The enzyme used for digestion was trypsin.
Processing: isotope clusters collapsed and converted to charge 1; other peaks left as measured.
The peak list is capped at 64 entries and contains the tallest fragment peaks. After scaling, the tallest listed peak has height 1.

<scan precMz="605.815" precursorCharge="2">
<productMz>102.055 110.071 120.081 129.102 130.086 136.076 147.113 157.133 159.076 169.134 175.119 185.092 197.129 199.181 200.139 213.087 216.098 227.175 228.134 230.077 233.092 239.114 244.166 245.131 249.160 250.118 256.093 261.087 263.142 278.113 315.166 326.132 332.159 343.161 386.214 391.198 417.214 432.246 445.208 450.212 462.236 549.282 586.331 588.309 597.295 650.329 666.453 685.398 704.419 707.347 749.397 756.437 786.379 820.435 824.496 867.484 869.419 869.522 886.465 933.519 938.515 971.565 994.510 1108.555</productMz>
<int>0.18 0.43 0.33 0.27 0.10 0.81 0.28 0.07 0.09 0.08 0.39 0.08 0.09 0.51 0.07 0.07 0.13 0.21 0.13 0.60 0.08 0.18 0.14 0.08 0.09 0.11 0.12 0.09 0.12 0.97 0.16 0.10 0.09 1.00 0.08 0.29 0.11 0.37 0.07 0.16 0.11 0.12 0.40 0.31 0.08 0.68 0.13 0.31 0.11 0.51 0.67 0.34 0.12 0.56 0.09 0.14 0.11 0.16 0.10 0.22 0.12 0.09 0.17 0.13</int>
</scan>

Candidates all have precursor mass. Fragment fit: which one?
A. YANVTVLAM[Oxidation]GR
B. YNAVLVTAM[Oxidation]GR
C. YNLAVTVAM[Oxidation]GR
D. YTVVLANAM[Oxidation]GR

YNLAVTVAM[Oxidation]GR, candidate C.

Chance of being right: 0.99
Assigned peaks:
imm. Y: 136.076
y1: 175.119
a2: 250.118
b2-NH3: 261.087
b2: 278.113
y4-CH4SO: 386.214
b3: 391.198
b4-NH3: 445.208
y4: 450.212
b4: 462.236
y5: 549.282
y6-CH4SO: 586.331
y6: 650.329
y7-CH4SO: 685.398
y7: 749.397
y8-CH4SO: 756.437
y8: 820.435
y9-CH4SO: 869.522
y9: 933.519